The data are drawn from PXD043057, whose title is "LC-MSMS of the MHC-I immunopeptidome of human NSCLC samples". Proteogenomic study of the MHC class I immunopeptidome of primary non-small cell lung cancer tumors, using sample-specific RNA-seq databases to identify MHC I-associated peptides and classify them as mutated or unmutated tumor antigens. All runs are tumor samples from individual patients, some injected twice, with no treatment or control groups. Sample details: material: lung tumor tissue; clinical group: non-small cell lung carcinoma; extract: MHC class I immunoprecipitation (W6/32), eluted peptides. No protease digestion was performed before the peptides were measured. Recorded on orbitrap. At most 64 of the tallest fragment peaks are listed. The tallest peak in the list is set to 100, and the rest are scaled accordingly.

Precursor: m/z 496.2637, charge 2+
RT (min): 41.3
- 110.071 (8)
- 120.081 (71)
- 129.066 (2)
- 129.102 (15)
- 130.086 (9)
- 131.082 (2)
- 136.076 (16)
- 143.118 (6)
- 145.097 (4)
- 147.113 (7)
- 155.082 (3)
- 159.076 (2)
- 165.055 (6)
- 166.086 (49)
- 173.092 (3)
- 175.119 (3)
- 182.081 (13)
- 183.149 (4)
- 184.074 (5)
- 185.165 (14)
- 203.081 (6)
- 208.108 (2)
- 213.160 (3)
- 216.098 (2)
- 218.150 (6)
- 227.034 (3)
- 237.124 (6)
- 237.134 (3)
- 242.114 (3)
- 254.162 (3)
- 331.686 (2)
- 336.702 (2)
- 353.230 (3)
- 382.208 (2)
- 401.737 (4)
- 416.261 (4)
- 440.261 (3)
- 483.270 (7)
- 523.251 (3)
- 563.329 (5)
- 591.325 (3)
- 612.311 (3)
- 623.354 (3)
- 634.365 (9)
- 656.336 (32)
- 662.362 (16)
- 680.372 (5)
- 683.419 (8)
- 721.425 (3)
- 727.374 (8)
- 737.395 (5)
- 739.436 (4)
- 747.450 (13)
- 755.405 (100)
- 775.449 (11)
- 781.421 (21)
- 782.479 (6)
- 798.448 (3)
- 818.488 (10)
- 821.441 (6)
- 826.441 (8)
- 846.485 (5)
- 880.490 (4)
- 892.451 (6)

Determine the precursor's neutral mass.
By the relation M = (m/z − 1.00728) × 2, M is 990.513 Da.

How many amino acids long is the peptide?
9 amino acid residues.

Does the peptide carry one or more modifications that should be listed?
Nope.

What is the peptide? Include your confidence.
VPRVSTDAF (98%)

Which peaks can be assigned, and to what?
y(1) +F	166.086
y(2) +A	237.124
y(8)	892.451
b(3) +VPR	353.230
b(7)	755.405
b(8) +A	826.441
b(6)-NH3	623.354
b(7)-H2O	737.395
a(8)	798.448
int(PR)	254.162
int(PRVS)	440.261
int(PRVSTD)	656.336
imm F	120.081

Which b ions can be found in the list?
b3, b7 and b8.

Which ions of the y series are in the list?
y1, y2 and y8.

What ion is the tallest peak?
The signal at m/z 755.405 is annotated b(7): the first 7 residues (VPRVSTD), charge 1+.

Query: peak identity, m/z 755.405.
Peak m/z 755.405 -> b(7): the first 7 residues (VPRVSTD), charge 1+.